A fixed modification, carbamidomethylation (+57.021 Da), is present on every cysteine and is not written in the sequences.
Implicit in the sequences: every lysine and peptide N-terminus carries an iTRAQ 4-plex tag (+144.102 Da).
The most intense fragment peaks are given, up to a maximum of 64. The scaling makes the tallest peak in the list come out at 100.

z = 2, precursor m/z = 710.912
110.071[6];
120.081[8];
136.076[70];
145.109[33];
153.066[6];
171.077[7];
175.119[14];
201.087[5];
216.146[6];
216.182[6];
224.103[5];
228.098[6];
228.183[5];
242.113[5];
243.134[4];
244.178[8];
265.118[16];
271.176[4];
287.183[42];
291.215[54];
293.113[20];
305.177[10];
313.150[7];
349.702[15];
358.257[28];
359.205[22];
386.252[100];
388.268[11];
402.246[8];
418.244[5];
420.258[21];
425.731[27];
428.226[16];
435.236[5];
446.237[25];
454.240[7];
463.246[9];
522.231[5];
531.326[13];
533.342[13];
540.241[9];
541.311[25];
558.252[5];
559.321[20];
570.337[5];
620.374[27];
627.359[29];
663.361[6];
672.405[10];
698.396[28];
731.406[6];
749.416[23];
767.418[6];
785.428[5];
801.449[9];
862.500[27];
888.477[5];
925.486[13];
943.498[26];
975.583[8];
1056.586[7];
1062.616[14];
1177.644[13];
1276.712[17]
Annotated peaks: y1 = 291.215, cleaved tag = 145.109, y4 = 620.374, y6 = 862.500, b3 = 446.237, b4-H2O = 541.311, y5 = 749.416, b2 = 359.205, y2 = 420.258, b4 = 559.321, b3-H2O = 428.226, y8 = 1062.616, y3 = 533.342, y9 = 1177.644, a4 = 531.326, b5 = 672.405, b6 = 801.449, y2-H2O = 402.246, b1 = 244.178, y7 = 975.583, y5-H2O = 731.406, a1 = 216.182, a3 = 418.244, b7 = 888.477
Interpretation: VDSLLESLEK
Est. probability: 99%
PTMs: only the fixed ones | Elemental formula: C57[13C]6H109N13[15N]2O21 | Monoisotopic mass: 1419.8064 Da | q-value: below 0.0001 | Protein: Heterogeneous nuclear ribonucleoproteins C1/C2 (Hnrnpc, Q9Z204) | Protein positions: 208-217 | Species: Mus musculus | Observed mass: 1419.809 Da

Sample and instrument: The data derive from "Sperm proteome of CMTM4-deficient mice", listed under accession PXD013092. Organism(s): Mus musculus. Conditions of this sample: material: sperm; itraq mix: Cmtm4 knockout and wild type. Protease: trypsin. The instrument used was Q Exactive.